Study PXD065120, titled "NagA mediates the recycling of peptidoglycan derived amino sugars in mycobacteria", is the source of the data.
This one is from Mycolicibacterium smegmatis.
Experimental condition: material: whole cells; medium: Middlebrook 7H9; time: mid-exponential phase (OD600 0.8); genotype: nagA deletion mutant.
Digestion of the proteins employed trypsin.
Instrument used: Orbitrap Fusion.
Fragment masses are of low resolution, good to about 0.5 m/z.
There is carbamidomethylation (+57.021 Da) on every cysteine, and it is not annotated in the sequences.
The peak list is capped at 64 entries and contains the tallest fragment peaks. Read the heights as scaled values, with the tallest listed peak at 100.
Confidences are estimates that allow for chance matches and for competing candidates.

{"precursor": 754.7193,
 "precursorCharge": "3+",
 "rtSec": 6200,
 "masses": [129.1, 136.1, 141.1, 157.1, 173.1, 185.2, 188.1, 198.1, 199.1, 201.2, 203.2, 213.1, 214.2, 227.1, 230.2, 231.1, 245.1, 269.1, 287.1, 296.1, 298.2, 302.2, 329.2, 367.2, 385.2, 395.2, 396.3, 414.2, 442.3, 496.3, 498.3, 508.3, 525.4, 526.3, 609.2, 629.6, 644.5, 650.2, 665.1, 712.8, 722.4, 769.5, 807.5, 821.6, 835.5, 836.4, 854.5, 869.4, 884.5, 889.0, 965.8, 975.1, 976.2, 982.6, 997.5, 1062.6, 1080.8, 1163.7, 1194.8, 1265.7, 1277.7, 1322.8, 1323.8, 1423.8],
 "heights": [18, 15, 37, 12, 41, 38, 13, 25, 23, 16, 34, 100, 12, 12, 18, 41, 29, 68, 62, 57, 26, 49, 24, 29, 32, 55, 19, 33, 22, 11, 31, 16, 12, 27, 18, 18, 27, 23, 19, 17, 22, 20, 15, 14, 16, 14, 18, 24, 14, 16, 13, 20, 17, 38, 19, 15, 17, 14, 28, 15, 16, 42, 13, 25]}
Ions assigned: 173.1 y3++ | 884.5 y8+ | 997.5 y9+ | 629.6 y11++ | 665.1 y12++ | 889.0 y16++ | 231.1 b2+ | 302.2 b3+ | 835.5 b8+ | 1265.7 b12+ | 157.1 y1-H2O+ | 213.1 b2-H2O+ | 203.2 a2+ | 136.1 imm. Y
Sequences that fit:
1) TEAALADYVALM(ox)IEHSVSAVR [99%]
Chemical formula: C98H160N26O33S
Calculated mass: 2261.1362 Da
Error: -0.0 ppm
Cleavages seen: 9 of 20
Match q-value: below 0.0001
Source protein: Exopolyphosphatase 2 (MSMEG_5413, A0R3B6)
Position in protein: 60-80
Taxon: Mycolicibacterium smegmatis
Measured neutral mass: 2261.136 Da
Residues the ladder does not order: T1-E2, A4-L5, A6-Y8, L11-M12, E14-S18, A19-R21